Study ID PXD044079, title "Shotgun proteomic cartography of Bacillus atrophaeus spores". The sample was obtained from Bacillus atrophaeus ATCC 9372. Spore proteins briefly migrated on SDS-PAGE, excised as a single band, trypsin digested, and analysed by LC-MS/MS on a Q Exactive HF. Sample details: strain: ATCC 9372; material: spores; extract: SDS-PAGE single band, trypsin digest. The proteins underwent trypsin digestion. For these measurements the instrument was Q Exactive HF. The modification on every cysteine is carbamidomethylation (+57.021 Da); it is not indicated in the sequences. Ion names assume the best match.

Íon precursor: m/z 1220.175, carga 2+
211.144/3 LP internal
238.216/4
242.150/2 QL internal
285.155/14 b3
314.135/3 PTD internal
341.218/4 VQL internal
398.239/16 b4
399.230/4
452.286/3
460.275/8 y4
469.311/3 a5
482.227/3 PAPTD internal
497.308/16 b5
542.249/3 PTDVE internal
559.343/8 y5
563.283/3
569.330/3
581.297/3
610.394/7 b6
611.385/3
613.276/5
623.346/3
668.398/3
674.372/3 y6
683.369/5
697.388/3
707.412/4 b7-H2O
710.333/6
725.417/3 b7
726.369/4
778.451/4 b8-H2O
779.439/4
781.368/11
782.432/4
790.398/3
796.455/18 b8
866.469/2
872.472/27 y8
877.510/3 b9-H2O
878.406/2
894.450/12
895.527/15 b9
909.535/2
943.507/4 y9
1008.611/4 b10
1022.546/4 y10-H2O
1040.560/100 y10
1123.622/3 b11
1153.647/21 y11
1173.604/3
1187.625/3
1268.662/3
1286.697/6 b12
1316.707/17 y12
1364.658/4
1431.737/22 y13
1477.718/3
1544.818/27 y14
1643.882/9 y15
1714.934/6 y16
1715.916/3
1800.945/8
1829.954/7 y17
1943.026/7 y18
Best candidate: GVQLVLDAVLDYLPAPTDVEAIK, 0.99
Modified residues: none | Molecular formula: C112H183N25O35 | Calculated monoisotopic mass: 2438.3308 Da | Cleavages seen: 16 of 22